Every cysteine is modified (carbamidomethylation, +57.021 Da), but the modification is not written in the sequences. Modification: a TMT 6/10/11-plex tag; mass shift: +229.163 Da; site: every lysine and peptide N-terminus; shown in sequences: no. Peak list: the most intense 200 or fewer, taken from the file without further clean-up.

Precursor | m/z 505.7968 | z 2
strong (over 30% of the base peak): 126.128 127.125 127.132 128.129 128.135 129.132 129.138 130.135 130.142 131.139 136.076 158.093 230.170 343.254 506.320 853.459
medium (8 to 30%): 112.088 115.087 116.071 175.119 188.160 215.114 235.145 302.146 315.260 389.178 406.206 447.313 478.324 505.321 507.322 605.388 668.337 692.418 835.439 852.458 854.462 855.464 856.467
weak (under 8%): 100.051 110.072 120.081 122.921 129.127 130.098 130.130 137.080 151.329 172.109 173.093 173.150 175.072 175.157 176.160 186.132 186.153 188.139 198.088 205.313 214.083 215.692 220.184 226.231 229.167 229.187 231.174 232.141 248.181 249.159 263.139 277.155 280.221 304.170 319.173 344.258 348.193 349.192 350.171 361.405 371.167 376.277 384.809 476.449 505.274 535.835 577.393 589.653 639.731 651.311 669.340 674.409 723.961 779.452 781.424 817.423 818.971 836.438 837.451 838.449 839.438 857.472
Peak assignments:
| m/z | ion |
|---|---|
| 175.119 | y_1 |
| 232.141 | y_2 |
| 319.173 | y_3 |
| 406.206 | y_4 |
| 668.337 | y_6 |
| 343.254 | b_1 |
| 605.388 | b_3 |
| 692.418 | b_4 |
| 779.452 | b_5 |
| 158.093 | y_1-NH3 |
| 215.114 | y_2-NH3 |
| 302.146 | y_3-NH3 |
| 389.178 | y_4-NH3 |
| 651.311 | y_6-NH3 |
| 674.409 | b_4-H2O |
| 315.260 | a_1 |
| 478.324 | a_2 |
| 577.393 | a_3 |
| 175.072 | internal SS |
| 235.145 | internal YV-CO |
| 263.139 | internal YV |
| 350.171 | internal YVS |
| 112.088 | immonium R-NH3 |
| 136.076 | immonium Y |
| 230.170 | cleaved tag |
| 126.128 | reporter |
| 127.125 | reporter |
| 127.132 | reporter |
| 128.129 | reporter |
| 128.135 | reporter |
| 129.127 | reporter |
| 129.132 | reporter |
| 129.138 | reporter |
| 130.130 | reporter |
| 130.135 | reporter |
| 130.142 | reporter |
| 131.139 | reporter |
| 137.080 | immonium Y+i |
| 231.174 | cleaved tag+i |
| 344.258 | b_1+i |
| 669.340 | y_6+i |
First choice: LYVSSGR (prob. 0.95)
Formula: C42[13C]4H76N11[15N]O13
Explained intensity: 76%
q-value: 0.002
Species: Mus musculus
Observed mass: 1009.579 Da

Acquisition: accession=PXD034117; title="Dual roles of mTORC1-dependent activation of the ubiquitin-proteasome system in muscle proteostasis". Sample species: Mus musculus. Sample details: material: skeletal muscle. The peptides result from digestion with trypsin. The peptides were measured on Q Exactive HF.